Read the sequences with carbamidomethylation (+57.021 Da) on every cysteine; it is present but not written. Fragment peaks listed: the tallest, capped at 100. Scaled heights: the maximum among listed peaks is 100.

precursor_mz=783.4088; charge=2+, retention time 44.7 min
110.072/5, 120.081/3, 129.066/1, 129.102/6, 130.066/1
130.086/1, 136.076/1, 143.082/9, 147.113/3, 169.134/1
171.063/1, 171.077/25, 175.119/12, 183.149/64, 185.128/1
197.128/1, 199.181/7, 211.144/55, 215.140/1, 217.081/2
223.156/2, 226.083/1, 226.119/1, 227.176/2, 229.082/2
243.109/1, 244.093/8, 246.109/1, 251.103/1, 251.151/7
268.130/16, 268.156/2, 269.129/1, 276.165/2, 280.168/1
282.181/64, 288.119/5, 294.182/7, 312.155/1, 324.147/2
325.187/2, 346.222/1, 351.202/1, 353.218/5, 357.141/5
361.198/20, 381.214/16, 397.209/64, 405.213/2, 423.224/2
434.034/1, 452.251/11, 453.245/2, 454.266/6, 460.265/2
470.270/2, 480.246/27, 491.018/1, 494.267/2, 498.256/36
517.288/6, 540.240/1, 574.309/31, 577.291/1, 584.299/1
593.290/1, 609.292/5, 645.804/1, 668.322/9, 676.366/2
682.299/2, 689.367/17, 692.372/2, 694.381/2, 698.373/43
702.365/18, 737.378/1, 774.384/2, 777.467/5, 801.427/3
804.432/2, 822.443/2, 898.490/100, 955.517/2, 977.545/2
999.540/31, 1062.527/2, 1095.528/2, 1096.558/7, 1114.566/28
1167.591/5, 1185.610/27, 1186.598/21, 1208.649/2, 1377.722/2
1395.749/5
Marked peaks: 898.49 y8 | 183.15 internal-PL-CO | 282.18 internal-PLA | 397.21 internal-PLAD | 211.14 internal-PL | 698.37 y13 2+ | 498.26 internal-PLADT | 999.54 y9 | 574.31 y5 | 1114.57 y10 | 1185.61 y11 | 171.08 b1 | 361.20 y2 | 702.37 y6 | 689.37 y13-H2O 2+ | 268.13 b2 | 381.21 b3 | 175.12 y1 | 452.25 b4 | 668.32 b6 | 143.08 a1 | 1096.56 y10-H2O | 517.29 y4 | 1395.75 y13 | 1167.59 y11-H2O | 288.12 internal-ADT | 353.22 a3 | 217.08 internal-DT | 460.27 y3 | 1377.72 y13-H2O | 325.19 internal-PVQ | 169.13 internal-PV-CO | 251.10 b2-NH3 | 584.30 y11-H2O 2+ | 197.13 internal-PV | 243.11 internal-QGG | 185.13 internal-LA
Putative peptide: [+42.0106]-QPLADTPVQGGVWR, almost certain, 99%
Elemental formula: C70H108N20O21
Calculated mass: 1564.7998 Da
Explained intensity: 80%
From protein: Diphthine methyltransferase (DPH7, Q9BTV6)
Order not fixed by the main ion series: P7-V8

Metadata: The sample was prepared from Homo sapiens. Protein digestion was performed with trypsin. Ions fragmented via HCD.